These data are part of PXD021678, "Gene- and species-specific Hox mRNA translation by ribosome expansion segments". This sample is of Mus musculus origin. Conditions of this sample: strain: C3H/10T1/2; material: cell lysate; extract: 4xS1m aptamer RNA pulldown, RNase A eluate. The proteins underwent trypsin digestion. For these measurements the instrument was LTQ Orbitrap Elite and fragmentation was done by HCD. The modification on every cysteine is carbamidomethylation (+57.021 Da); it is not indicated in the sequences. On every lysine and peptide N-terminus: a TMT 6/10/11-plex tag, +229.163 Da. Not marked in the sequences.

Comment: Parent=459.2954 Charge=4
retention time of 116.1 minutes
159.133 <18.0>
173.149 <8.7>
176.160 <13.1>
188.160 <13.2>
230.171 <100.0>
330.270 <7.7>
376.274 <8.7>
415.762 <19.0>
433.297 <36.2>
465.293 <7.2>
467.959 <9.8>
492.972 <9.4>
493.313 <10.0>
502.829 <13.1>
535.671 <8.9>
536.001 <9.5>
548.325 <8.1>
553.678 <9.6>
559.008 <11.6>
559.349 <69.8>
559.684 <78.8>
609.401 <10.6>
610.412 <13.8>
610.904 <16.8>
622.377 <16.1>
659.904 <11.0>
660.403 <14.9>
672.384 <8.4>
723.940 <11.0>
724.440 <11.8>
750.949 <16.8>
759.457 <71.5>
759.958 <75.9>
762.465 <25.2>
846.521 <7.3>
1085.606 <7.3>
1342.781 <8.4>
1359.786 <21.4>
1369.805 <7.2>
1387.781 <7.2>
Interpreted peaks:
376.274	y1 +K
433.297	y2 +G
548.325	y3 +D
502.829	y5^2 +VK
415.762	b3^2 +QKD
465.293	b4^2 +V
467.959	b6^3 +KD
230.171	whole tag
Sequence: QKDVKDGK, probability 0.90
Precursor error: +1.6 ppm; Intensity explained: 24%; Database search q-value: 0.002